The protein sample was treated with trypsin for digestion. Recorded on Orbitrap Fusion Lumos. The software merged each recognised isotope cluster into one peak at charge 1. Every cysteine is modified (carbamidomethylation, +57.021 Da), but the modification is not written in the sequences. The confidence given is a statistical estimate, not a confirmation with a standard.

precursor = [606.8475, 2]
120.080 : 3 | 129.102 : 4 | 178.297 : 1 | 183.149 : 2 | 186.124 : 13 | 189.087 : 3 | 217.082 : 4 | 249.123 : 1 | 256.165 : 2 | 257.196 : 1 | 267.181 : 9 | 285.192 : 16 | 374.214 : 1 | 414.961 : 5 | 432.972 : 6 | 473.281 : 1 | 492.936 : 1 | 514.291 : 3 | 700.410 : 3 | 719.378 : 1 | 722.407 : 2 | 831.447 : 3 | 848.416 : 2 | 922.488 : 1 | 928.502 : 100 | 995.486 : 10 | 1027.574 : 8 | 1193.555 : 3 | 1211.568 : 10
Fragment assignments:
928.50 → y8
285.19 → b3
186.12 → b2
267.18 → b3-H2O
1027.57 → y9
514.29 → y9(2+)
700.41 → y6
831.45 → y7
722.41 → b7-H2O
473.28 → y4
374.21 → y3
257.20 → a3
ID: GKVPMNIVAQR, near certain, 99%
Mods: none | Elemental formula: C52H93N17O14S | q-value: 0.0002 | Measured neutral mass: 1211.680 Da